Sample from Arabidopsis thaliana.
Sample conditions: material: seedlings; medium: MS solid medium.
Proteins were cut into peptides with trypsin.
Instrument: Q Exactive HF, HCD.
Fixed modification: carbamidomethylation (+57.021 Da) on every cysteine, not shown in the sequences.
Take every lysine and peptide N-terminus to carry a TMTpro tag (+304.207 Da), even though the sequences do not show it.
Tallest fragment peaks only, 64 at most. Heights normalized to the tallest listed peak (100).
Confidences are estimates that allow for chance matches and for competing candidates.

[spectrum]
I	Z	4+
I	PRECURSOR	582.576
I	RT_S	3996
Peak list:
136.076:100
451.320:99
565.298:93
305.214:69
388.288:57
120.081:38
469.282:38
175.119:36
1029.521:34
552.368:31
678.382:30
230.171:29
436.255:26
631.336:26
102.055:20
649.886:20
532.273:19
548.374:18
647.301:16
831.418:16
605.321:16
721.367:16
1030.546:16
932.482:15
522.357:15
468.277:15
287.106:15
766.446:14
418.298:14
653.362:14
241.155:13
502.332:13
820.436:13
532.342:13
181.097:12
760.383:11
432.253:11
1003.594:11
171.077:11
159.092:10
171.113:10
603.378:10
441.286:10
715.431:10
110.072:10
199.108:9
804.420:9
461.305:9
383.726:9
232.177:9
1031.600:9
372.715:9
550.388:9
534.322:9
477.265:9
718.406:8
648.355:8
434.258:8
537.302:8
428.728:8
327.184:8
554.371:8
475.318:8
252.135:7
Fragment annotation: 175.119: y1 +R | 532.273: y4 +ELD | 647.301: y5 +D | 760.383: y6 +L | 831.418: y7 +A | 1029.521: y9 +PT | 436.255: b1 +M | 565.298: b2 +E | 678.382: b3 +I | 649.886: b6(2+) +TSK | 537.302: a2 | 102.055: Imm-E | 305.214: tag ion
Candidate: MEITSKPTALDELDR
Reliability: near certain, 99%
Modified residues: only the fixed ones
Chemical formula: C88[13C]14H173N21[15N]4O33S
Calculated mass: 2326.2699 Da
Precursor neutral mass: 2326.275 Da